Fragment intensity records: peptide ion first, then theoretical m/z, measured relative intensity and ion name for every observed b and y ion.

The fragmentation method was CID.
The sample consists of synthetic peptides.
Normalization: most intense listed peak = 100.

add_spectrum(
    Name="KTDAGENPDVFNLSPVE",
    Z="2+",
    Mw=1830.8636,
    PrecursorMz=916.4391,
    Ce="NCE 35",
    msms={344.182: (41, "y3"), 345.177: (6, "b3"), 431.214: (25, "y4"), 544.298: (3, "y5"), 602.278: (10, "b6"), 658.341: (7, "y6"), 701.336: (4, "b13++"), 716.321: (19, "b7"), 744.852: (11, "b14++"), 793.378: (9, "b15++"), 805.409: (22, "y7"), 813.374: (2, "b8"), 842.912: (22, "b16++"), 904.477: (2, "y8"), 928.401: (5, "b9"), 1027.469: (38, "b10"), 1116.557: (25, "y10"), 1174.537: (24, "b11"), 1230.600: (9, "y11"), 1288.580: (10, "b12"), 1401.664: (52, "b13"), 1416.664: (2, "y13"), 1487.701: (3, "y14"), 1488.697: (100, "b14")}
)

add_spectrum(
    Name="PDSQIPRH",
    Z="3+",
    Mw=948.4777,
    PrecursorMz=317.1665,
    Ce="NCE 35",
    msms={156.077: (10, "y1"), 156.593: (1, "y2++"), 205.119: (18, "y3++"), 213.087: (5, "b2"), 300.119: (3, "b3"), 312.178: (1, "y2"), 369.206: (11, "y6++"), 397.711: (14, "b7++"), 409.231: (100, "y3"), 426.720: (26, "y7++"), 428.178: (52, "b4"), 522.315: (5, "y4"), 541.262: (3, "b5")}
)

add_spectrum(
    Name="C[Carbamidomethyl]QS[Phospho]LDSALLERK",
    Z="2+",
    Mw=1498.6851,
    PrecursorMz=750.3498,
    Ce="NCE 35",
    msms={289.096: (8, "b2"), 303.214: (27, "y2"), 365.235: (1, "y6++"), 408.751: (6, "y7++"), 432.257: (25, "y3"), 456.095: (7, "b3"), 466.264: (5, "y8++"), 522.806: (22, "y9++"), 545.341: (33, "y4"), 569.179: (23, "b4"), 606.305: (26, "y10++"), 658.425: (26, "y5"), 670.334: (7, "y11++"), 677.297: (19, "b11++"), 684.206: (100, "b5"), 729.462: (21, "y6"), 771.238: (1, "b6"), 816.494: (86, "y7"), 842.275: (5, "b7"), 931.521: (37, "y8"), 955.359: (3, "b8"), 1044.605: (18, "y9"), 1068.443: (2, "b9"), 1197.486: (3, "b10"), 1211.603: (6, "y10"), 1353.587: (2, "b11")}
)

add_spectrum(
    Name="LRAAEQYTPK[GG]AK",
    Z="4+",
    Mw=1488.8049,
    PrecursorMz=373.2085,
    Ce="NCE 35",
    msms={147.113: (4, "y1"), 171.118: (2, "b3++"), 206.637: (8, "b4++"), 218.150: (14, "y2"), 270.192: (7, "b2"), 271.158: (57, "b5++"), 274.489: (3, "y6+++"), 279.174: (47, "y4++"), 317.175: (19, "y7+++"), 329.698: (22, "y5++"), 335.188: (54, "b6++"), 341.230: (5, "b3"), 360.189: (10, "y8+++"), 383.868: (2, "y9+++"), 407.547: (10, "y10+++"), 411.229: (74, "y6++"), 412.267: (31, "b4"), 416.719: (31, "b7++"), 424.895: (8, "b10+++"), 448.574: (3, "b11+++"), 459.581: (52, "y11+++"), 460.288: (9, "y3"), 467.243: (37, "b8++"), 475.259: (46, "y7++"), 539.780: (3, "y8++"), 541.309: (20, "b5"), 557.341: (100, "y4"), 658.388: (3, "y5"), 669.368: (8, "b6")}
)

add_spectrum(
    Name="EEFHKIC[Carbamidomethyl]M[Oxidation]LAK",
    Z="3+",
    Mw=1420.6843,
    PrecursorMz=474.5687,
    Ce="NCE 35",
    msms={147.113: (5, "y1"), 259.092: (12, "b2"), 336.161: (2, "b5++"), 376.196: (25, "y6++"), 392.703: (8, "b6++"), 440.243: (27, "y7++"), 508.773: (35, "y8++"), 582.307: (100, "y9++"), 602.778: (5, "b9++"), 638.300: (48, "y5"), 646.828: (18, "y10++"), 751.384: (2, "y6")}
)

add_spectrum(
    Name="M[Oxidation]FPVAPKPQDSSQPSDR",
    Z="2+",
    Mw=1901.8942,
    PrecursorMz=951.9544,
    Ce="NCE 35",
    msms={474.231: (15, "y4"), 491.232: (6, "b4"), 558.749: (3, "y10++"), 562.269: (15, "b5"), 671.323: (21, "y12++"), 689.321: (3, "y6"), 706.842: (15, "y13++"), 776.353: (74, "y7"), 804.902: (100, "y15++"), 878.437: (9, "y16++"), 891.380: (6, "y8"), 1116.492: (62, "y10"), 1127.555: (29, "b10"), 1341.639: (85, "y12"), 1412.676: (21, "y13"), 1429.678: (9, "b13"), 1608.798: (6, "y15"), 1728.790: (9, "b16")}
)